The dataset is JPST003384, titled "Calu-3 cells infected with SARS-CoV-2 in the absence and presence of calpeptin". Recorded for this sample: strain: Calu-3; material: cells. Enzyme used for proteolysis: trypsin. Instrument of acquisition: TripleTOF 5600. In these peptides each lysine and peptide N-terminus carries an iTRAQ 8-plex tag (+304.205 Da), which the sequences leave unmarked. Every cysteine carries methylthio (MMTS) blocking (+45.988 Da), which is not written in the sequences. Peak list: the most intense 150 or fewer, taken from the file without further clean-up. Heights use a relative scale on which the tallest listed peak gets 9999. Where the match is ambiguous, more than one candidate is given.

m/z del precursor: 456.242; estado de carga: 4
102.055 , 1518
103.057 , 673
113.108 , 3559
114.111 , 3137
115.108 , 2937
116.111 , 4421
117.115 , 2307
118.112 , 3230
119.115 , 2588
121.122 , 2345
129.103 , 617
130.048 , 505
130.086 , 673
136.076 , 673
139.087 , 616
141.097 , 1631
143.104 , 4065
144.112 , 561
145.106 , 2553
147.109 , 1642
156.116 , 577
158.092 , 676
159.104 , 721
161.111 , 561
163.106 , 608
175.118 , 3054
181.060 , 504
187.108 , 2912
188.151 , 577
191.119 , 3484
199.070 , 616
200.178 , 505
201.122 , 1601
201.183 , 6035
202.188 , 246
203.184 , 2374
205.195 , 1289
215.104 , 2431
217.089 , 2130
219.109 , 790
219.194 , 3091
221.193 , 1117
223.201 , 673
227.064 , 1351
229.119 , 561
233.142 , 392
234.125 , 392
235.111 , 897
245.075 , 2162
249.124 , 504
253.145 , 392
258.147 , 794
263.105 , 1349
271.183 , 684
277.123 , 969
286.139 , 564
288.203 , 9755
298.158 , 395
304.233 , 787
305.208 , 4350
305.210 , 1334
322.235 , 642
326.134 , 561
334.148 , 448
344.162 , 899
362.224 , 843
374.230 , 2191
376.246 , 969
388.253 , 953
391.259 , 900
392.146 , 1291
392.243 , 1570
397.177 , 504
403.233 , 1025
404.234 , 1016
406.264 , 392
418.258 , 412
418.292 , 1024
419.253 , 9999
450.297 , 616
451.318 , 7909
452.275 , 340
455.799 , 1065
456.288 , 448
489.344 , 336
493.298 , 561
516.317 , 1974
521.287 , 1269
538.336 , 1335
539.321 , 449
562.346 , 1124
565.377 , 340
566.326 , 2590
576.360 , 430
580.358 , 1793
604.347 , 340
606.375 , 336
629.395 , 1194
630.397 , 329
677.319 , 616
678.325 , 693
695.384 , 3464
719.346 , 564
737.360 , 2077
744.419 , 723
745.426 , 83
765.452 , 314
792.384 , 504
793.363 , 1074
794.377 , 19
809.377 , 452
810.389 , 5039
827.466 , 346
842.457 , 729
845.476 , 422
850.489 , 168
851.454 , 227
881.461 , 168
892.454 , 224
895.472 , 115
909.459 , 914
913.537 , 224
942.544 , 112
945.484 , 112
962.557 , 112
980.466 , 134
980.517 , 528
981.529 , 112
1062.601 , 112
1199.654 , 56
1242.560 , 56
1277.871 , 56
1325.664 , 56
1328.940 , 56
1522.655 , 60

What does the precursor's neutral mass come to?
Mass (neutral) 1820.939 Da, computed as (m/z − 1.00728) × 4.

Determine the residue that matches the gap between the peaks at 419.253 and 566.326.
Gap: 147.073 | Match: phenylalanine (F) | Residue mass: 147.068

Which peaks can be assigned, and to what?
102.055: immonium E | 113.108: reporter ion | 114.111: reporter ion | 115.108: reporter ion | 116.111: reporter ion | 117.115: reporter ion | 118.112: reporter ion | 119.115: reporter ion | 121.122: reporter ion | 286.139: int(DVA) | 305.210: cleaved tag | 391.259: a1 | 392.146: int(FED) | 419.253: b1 | 451.318: y1 | 562.346: y2-H2O | 566.326: b2 | 580.358: y2 | 695.384: y3 | 792.384: b4-H2O | 793.363: b4-NH3 | 810.389: b4 | 842.457: y4 | 881.461: a5 | 895.472: y5-H2O | 909.459: b5

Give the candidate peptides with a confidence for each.
NFEDVAFDEK - 99%

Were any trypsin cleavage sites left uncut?
No.